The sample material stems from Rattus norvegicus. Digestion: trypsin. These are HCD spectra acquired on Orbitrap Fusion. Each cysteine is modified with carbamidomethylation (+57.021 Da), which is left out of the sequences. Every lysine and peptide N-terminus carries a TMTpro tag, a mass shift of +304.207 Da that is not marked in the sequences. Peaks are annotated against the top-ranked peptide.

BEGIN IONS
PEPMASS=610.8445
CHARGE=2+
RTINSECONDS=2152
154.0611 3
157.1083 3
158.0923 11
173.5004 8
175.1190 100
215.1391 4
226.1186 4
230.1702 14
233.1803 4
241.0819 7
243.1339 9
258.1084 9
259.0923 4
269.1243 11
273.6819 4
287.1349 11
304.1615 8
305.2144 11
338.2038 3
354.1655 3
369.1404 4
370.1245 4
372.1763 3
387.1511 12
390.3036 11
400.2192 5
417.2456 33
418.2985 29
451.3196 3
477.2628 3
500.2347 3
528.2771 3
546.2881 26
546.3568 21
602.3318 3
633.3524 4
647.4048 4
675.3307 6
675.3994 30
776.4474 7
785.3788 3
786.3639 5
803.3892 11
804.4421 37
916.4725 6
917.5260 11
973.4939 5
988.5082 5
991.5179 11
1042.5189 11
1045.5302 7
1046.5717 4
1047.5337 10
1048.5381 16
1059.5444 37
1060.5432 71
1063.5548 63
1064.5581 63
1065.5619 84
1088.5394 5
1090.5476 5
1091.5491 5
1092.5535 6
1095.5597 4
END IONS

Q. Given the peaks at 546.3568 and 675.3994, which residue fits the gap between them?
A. gap=129.0426; residue=glutamate (E); residue mass=129.0426

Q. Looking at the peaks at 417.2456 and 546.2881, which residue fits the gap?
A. The spacing comes out at 129.0425. That corresponds to glutamate (E), residue mass 129.0426.

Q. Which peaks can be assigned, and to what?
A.
m/z 157.11: y_1-H2O
m/z 158.09: y_1-NH3
m/z 175.12: y_1
m/z 287.13: y_2-NH3
m/z 304.16: y_2
m/z 305.21: cleaved tag
m/z 354.17: internal EEL-H2O
m/z 369.14: internal QEE-H2O
m/z 372.18: internal EEL
m/z 387.15: internal QEE
m/z 390.30: a_1
m/z 400.22: y_3-NH3
m/z 417.25: y_3
m/z 418.30: b_1
m/z 500.23: internal QEEL
m/z 528.28: y_4-H2O
m/z 546.29: y_4
m/z 546.36: b_2
m/z 602.33: p-NH3^2+
m/z 647.40: a_3
m/z 675.33: y_5
m/z 675.40: b_3
m/z 776.45: a_4
m/z 785.38: y_6-H2O
m/z 786.36: y_6-NH3
m/z 803.39: y_6
m/z 804.44: b_4
m/z 917.53: b_5
m/z 1046.57: b_6

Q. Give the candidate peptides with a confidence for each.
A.
1. LQEELER, 0.99

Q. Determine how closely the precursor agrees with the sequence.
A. The calculated m/z is 610.8439, so the error is +0.9 ppm.

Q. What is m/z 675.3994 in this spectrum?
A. m/z 675.3994 is due to b_3, that is, the first 3 residues (LQE), charge 1+.